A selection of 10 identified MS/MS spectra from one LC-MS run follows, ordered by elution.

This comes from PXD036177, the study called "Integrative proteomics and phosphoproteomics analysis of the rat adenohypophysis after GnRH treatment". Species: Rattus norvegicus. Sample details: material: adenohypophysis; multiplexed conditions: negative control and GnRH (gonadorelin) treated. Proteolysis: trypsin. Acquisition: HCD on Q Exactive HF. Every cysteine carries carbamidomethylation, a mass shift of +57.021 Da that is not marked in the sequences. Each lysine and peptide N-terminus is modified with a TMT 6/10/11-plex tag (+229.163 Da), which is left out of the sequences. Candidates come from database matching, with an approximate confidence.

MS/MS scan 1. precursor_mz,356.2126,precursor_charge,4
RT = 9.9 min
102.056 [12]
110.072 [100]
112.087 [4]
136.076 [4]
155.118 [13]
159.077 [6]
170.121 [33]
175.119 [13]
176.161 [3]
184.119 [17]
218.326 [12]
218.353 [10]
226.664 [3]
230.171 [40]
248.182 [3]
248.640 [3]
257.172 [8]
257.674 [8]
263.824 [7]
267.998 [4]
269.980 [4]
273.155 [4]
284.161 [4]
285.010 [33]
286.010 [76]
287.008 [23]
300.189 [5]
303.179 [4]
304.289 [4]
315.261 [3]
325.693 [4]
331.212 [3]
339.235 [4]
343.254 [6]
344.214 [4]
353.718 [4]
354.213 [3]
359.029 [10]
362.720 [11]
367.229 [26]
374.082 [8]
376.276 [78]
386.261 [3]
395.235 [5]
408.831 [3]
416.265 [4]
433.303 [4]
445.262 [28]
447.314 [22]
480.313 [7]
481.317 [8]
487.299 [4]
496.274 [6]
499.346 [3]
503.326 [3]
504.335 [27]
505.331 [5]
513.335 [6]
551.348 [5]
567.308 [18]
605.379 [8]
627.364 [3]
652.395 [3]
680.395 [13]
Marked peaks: {"102.056": "imm(E)", "110.072": "imm(H)", "159.077": "int. TG", "184.119": "b1(2+)", "230.171": "whole tag", "248.640": "b2(2+)", "273.155": "b5(3+)", "284.161": "b3(2+)", "339.235": "a1", "362.720": "y5-H2O(2+)", "367.229": "b1", "376.276": "y1", "447.314": "y2", "496.274": "b2", "504.335": "y3", "567.308": "b3", "605.379": "y4", "652.395": "a4", "680.395": "b4"}
Assignment: HEAIHTGAK
P(correct): 99%
Chemical formula: C57[13C]8H106N16[15N]2O17
Monoisotopic mass: 1420.8192 Da
Mass error: +1.4 ppm
Protein match: MYC associated zinc finger protein (Maz, A0A8I5YBK6)
Species: Rattus norvegicus
Observed mass: 1420.821 Da

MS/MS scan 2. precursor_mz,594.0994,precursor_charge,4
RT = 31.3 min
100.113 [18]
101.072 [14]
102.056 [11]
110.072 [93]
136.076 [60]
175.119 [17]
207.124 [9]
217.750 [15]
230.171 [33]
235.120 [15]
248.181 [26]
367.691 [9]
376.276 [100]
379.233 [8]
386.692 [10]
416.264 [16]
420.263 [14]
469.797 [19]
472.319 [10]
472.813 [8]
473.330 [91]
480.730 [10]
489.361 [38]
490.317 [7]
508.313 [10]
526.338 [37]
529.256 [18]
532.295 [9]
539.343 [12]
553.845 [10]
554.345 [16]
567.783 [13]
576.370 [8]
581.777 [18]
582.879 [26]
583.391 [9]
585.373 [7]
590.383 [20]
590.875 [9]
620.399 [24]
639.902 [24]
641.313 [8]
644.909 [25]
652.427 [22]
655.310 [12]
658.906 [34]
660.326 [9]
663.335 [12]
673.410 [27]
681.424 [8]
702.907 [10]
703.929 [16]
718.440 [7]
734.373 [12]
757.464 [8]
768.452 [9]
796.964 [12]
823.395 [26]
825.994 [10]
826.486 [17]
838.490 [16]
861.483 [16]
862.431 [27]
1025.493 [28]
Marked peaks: {"101.072": "imm(Q)", "102.056": "imm(E)", "110.072": "imm(H)", "136.076": "imm(Y)", "230.171": "whole tag", "376.276": "y1", "420.263": "b3(2+)", "469.797": "b4(2+)", "489.361": "y2", "526.338": "b5(2+)", "582.879": "b6(2+)", "639.902": "b7(2+)", "652.427": "y3", "703.929": "b8(2+)", "768.452": "b9(2+)", "796.964": "b10(2+)", "838.490": "y5", "861.483": "b11(2+)"}
Assignment: HKDVIINQEGEYIK
P(correct): 99%
Chemical formula: C99[13C]12H180N23[15N]3O30
Monoisotopic mass: 2372.3672 Da
Mass error: +0.5 ppm
Protein match: Echinoderm microtubule-associated protein-like 4 (Eml4, A0A8I6A8G5)
Species: Rattus norvegicus
Observed mass: 2372.368 Da
Another precursor seems to contribute: SSQMAQYHFPK/3 at m/z 594.65, with y2 473.330, b3 532.295, y3 620.399, b4 663.335, b5 734.373, b6 862.431, b7 1025.493

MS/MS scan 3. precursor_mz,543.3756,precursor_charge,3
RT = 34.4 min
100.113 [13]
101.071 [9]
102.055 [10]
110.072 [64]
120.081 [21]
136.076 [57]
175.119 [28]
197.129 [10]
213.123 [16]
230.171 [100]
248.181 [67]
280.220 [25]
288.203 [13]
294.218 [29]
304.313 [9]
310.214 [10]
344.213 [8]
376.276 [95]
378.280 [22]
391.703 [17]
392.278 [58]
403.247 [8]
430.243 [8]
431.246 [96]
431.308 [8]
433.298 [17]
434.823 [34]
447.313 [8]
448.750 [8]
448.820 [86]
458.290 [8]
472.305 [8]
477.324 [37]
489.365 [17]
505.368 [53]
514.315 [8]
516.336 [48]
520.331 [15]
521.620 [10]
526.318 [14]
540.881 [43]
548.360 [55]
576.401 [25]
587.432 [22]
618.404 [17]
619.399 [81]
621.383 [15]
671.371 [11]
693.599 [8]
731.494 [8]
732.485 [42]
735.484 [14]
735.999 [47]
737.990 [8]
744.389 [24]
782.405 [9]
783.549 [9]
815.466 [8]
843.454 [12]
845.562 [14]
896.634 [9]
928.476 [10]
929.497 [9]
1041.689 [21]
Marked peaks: {"197.129": "int. PV", "230.171": "whole tag", "294.218": "b1(2+)", "310.214": "int. PVI", "376.276": "y1", "392.278": "b3(2+)", "448.820": "b4(2+)", "477.324": "y2", "505.368": "b5(2+)", "540.881": "b6(2+)", "548.360": "y3", "576.401": "b7(2+)", "587.432": "b1", "619.399": "y4", "732.485": "y5", "783.549": "b3", "845.562": "y6", "896.634": "b4", "1041.689": "y8"}
Assignment: KPVIIAATK
P(correct): 99%
Chemical formula: C68[13C]12H141N14[15N]3O17
Monoisotopic mass: 1627.1005 Da
Mass error: +2.7 ppm
Protein match: Rho GTPase-activating protein 5 (Arhgap5, A6HBI5)
Species: Rattus norvegicus
Observed mass: 1627.105 Da

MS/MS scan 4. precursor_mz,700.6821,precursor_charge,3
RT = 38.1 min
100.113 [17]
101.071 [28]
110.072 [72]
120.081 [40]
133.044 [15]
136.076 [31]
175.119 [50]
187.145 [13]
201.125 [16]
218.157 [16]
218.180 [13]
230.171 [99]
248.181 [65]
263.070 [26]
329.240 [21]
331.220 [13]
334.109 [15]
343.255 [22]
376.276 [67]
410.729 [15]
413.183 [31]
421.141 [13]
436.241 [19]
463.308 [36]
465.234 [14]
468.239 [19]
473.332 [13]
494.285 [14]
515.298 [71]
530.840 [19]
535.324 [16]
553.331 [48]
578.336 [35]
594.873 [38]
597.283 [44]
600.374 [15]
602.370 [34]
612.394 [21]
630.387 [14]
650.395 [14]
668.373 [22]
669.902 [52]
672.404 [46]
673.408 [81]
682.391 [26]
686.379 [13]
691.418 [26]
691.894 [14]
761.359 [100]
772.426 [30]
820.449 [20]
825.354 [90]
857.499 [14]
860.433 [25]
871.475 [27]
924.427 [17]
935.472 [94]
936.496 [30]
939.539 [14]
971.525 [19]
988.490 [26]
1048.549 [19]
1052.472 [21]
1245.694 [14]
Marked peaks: {"101.071": "imm(Q)", "136.076": "imm(Y)", "175.119": "y1", "230.171": "whole tag", "331.220": "b1", "334.109": "int. AM(+15.99)D", "413.183": "y6(2+)", "421.141": "int. SAM(+15.99)D", "602.370": "b4", "673.408": "b5", "761.359": "y6-CH4SO", "820.449": "b6", "825.354": "y6", "860.433": "y7-CH4SO", "871.475": "b7-CH4SO", "924.427": "y7", "935.472": "b7", "988.490": "y8-CH4SO", "1048.549": "b8", "1052.472": "y8"}
Assignment: TLASAM(+15.99)DIQVPYNM(+15.99)ER
P(correct): 99%
Chemical formula: C86[13C]4H147N22[15N]O30S2
Monoisotopic mass: 2099.0230 Da
Mass error: +0.7 ppm
Protein match: Threonine synthase-like 2 (Thnsl2, Q5M7T9)
Species: Rattus norvegicus
Observed mass: 2099.024 Da

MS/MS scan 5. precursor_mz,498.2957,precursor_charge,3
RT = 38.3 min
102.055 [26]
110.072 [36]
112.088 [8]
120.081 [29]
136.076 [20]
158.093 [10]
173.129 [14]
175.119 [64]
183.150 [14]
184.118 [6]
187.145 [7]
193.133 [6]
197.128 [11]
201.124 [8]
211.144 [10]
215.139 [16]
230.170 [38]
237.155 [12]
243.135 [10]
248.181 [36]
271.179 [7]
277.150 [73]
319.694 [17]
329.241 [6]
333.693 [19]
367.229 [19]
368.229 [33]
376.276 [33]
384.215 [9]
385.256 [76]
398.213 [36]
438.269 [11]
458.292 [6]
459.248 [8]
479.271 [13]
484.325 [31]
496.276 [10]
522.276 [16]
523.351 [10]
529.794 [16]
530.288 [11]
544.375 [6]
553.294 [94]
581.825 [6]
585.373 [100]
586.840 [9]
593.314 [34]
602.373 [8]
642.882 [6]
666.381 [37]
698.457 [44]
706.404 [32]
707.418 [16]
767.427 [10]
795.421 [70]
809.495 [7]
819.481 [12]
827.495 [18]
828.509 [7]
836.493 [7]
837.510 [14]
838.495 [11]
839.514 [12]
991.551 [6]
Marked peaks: {"102.055": "imm(E)", "110.072": "imm(H)", "112.088": "imm(R-NH3)", "158.093": "y1-NH3", "173.129": "int. TV-CO", "175.119": "y1", "183.150": "int. PI-CO", "184.118": "b1(2+)", "187.145": "int. IT-CO", "193.133": "y3(2+)", "197.128": "int. VP", "201.124": "int. TV", "211.144": "int. PI", "215.139": "int. IT", "230.170": "whole tag", "243.135": "int. LE", "271.179": "y2-NH3", "277.150": "b3(2+)", "333.693": "b4(2+)", "367.229": "b1", "368.229": "y3-NH3", "385.256": "y3", "398.213": "b5(2+)", "438.269": "b2", "484.325": "y4", "496.276": "b7-H2O(2+)", "553.294": "b3", "585.373": "y5", "666.381": "b4", "698.457": "y6", "767.427": "a5", "795.421": "b5", "809.495": "y7-H2O", "827.495": "y7", "991.551": "b7-H2O"}
Assignment: HADLEITVPIR
P(correct): 99%
Chemical formula: C64[13C]4H114N17[15N]O19
Monoisotopic mass: 1491.8612 Da
Mass error: +2.7 ppm
Protein match: Phosphoinositide-3-kinase adaptor protein 1 (Pik3ap1, F1M784)
Species: Rattus norvegicus
Observed mass: 1491.865 Da

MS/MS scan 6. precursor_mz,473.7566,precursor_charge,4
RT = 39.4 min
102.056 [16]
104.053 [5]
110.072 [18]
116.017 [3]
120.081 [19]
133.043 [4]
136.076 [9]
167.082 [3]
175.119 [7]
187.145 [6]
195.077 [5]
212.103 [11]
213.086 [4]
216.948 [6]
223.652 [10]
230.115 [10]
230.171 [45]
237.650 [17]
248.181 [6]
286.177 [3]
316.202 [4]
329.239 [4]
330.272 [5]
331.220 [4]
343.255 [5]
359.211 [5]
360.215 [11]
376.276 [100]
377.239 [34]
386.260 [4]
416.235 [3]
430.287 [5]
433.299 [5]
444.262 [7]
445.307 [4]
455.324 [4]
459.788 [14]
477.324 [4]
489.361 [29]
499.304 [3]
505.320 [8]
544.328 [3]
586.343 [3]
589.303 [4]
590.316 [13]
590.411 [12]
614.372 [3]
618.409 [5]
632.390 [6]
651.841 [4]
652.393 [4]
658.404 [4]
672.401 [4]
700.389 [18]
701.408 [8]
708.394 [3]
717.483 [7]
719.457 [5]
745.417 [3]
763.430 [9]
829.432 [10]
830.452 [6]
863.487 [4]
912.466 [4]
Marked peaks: {"102.056": "imm(E)", "120.081": "imm(F)", "133.043": "imm(C(cam))", "230.171": "whole tag", "329.239": "b1", "376.276": "y1", "430.287": "b2", "505.320": "y2", "590.316": "b3", "651.841": "y9(2+)", "652.393": "y3", "863.487": "y5"}
Assignment: VTCIDPNPNFEK
P(correct): 99%
Chemical formula: C78[13C]8H136N18[15N]2O25S
Monoisotopic mass: 1890.9915 Da
Mass error: +3.0 ppm
Protein match: Thiol methyltransferase 1A (Tmt1a, Q3KRE2)
Species: Rattus norvegicus
Observed mass: 1890.997 Da

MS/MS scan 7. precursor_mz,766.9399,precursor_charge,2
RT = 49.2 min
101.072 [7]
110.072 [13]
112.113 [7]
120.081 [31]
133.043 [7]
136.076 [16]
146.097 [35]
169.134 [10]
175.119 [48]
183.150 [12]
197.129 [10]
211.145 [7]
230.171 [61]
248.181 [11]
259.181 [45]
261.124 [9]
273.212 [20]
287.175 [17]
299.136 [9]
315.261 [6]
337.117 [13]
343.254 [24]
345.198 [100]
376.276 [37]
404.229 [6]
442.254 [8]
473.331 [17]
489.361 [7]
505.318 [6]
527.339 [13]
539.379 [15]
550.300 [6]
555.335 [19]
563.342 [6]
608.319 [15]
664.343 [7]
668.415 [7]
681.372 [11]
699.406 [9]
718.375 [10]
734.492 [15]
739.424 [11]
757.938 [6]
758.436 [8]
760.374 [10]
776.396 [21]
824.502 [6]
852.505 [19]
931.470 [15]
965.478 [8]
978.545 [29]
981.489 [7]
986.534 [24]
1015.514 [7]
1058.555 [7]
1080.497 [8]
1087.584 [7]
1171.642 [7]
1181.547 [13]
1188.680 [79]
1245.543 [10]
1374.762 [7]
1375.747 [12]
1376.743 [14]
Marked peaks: {"120.081": "imm(F)", "136.076": "imm(Y)", "175.119": "y1", "230.171": "whole tag", "345.198": "b1", "404.229": "y3-NH3", "442.254": "b2", "527.339": "a3", "555.335": "b3", "664.343": "y5-NH3", "681.372": "y5", "739.424": "b5", "757.938": "p-H2O(2+)", "758.436": "p-H2O(2+)+i", "852.505": "b6", "978.545": "y8", "1188.680": "y10"}
Assignment: DPLPSLPYFVR
P(correct): 99%
Chemical formula: C71[13C]4H114N15[15N]O18
Monoisotopic mass: 1531.8602 Da
Mass error: +3.3 ppm
Protein match: Large ribosomal subunit protein mL49 (Mrpl49, A0A8I6AG94)
Species: Rattus norvegicus
Observed mass: 1531.865 Da

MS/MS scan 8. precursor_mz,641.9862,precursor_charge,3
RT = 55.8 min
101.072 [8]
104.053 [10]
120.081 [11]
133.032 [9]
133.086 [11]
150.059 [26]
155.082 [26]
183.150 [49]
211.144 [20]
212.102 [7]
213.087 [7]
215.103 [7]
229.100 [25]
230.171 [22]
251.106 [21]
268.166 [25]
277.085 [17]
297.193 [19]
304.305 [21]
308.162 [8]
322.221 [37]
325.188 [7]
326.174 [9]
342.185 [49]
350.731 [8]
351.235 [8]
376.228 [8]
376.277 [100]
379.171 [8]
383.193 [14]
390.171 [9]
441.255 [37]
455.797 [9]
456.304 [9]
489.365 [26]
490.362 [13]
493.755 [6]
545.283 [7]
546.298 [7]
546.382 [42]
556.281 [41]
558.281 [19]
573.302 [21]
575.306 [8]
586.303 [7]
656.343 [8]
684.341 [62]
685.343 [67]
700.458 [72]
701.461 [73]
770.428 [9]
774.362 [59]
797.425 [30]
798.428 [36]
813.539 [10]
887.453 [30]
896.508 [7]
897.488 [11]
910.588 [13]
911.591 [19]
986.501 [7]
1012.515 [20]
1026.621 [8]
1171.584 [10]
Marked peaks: {"104.053": "imm(M)", "150.059": "y1", "230.171": "whole tag", "251.106": "y2", "545.283": "b3", "774.362": "b5", "887.453": "b6", "986.501": "b7", "1171.584": "b9"}
Assignment: NNSNDIVNAIM(+15.99)ELTM
P(correct): 90%
Chemical formula: C76[13C]4H135N20[15N]O29S2
Monoisotopic mass: 1922.9281 Da
Mass error: +4.5 ppm
Observed mass: 1922.937 Da

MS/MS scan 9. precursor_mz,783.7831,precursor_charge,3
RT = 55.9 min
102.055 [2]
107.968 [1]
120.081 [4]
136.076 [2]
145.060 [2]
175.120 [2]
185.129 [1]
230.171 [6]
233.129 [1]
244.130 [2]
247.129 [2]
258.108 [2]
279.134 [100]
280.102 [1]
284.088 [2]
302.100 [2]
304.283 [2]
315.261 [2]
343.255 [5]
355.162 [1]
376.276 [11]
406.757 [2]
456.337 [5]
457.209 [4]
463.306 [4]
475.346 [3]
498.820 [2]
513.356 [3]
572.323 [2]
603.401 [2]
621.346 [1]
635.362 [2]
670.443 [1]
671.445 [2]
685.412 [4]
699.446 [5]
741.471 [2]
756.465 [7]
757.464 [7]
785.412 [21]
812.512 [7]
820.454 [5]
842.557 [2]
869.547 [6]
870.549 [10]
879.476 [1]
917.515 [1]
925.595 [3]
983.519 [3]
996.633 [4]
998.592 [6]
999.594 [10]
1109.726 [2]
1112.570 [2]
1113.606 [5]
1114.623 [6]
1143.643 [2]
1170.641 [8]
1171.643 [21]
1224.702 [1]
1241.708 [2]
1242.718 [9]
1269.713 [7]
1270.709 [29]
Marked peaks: {"102.055": "imm(E)", "136.076": "imm(Y)", "230.171": "whole tag", "315.261": "a1", "343.255": "b1", "376.276": "y1", "475.346": "y2", "603.401": "y3", "670.443": "b4", "741.471": "b5", "812.512": "b6", "820.454": "y5", "925.595": "b7", "983.519": "y6", "996.633": "b8", "1109.726": "b9", "1112.570": "y7"}
Assignment: LVLDAALALQEYGCQVK
P(correct): 90%
Chemical formula: C100[13C]8H179N23[15N]2O30S
Monoisotopic mass: 2348.3179 Da
Mass error: +4.0 ppm
Protein match: Alpha-1,3/1,6-mannosyltransferase ALG2 (Alg2, A6KJG8)
Species: Rattus norvegicus
Observed mass: 2348.327 Da

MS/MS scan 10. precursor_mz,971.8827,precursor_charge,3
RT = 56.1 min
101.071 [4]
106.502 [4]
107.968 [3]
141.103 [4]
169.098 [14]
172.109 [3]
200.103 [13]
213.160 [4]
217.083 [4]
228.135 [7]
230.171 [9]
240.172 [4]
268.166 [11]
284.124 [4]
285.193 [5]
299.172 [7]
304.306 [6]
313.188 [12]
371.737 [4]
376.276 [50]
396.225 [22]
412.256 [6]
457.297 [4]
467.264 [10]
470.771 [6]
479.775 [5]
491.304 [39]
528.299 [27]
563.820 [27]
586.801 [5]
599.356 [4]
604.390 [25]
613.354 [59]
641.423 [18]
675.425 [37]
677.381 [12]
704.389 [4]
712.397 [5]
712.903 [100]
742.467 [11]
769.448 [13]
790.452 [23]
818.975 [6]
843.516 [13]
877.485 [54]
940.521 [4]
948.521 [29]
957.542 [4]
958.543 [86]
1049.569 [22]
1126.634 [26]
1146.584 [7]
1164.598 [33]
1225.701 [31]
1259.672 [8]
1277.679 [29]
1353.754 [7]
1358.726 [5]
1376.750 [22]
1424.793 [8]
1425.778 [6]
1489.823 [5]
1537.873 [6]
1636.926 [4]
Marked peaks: {"101.071": "imm(Q)", "141.103": "int. PA-CO", "169.098": "int. PA", "172.109": "int. QA-CO", "200.103": "int. QA", "213.160": "int. IV", "217.083": "int. TD", "228.135": "int. VQ", "230.171": "whole tag", "268.166": "int. PAV", "284.124": "int. DPA", "299.172": "int. AVQ", "313.188": "int. QAI", "376.276": "y1", "396.225": "int. PAVQ", "412.256": "int. VQAI", "457.297": "b3", "467.264": "int. PAVQA", "491.304": "y2", "604.390": "y3", "641.423": "b5", "675.425": "y4", "742.467": "b6", "790.452": "y5", "843.516": "b7", "877.485": "y6", "948.521": "y7", "958.543": "b8", "1049.569": "y8", "1126.634": "b10", "1146.584": "y9-H2O", "1164.598": "y9", "1225.701": "b11", "1259.672": "y10-H2O", "1277.679": "y10", "1353.754": "b12", "1376.750": "y11", "1424.793": "b13", "1489.823": "y12", "1537.873": "b14"}
Assignment: GVAALTTDPAVQAIVLDTASDALDK
P(correct): 99%
Chemical formula: C122[13C]8H219N29[15N]2O43
Monoisotopic mass: 2912.6112 Da
Mass error: +5.2 ppm
Observed mass: 2912.626 Da